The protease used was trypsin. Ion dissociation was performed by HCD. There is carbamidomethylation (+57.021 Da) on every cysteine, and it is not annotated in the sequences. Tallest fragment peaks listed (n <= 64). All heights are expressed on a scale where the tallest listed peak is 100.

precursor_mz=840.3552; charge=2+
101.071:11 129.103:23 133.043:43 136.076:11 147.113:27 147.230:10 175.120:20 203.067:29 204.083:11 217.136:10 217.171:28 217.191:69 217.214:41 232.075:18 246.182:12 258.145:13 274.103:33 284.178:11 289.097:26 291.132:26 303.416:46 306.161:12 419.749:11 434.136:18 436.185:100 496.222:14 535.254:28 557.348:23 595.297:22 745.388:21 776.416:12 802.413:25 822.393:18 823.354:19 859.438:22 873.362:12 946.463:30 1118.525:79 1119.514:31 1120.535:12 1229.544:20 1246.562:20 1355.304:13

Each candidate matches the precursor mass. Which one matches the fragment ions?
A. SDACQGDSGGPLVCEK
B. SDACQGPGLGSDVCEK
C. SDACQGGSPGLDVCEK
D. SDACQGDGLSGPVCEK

(A)
The b and y ion matches total 12 for A, 8 for B, 8 for C and 9 for D.

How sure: 0.99
Peak annotations:
101.071: imm(Q)
129.103: y1-H2O
133.043: imm(C(cam))
147.113: y1
203.067: b2
232.075: int(AC)
258.145: y2-H2O
274.103: b3
289.097: int(CQ)
434.136: b4
436.185: y3
535.254: y4
745.388: y6
802.413: y7
859.438: y8
946.463: y9
1118.525: y11
1229.544: y12-NH3
1246.562: y12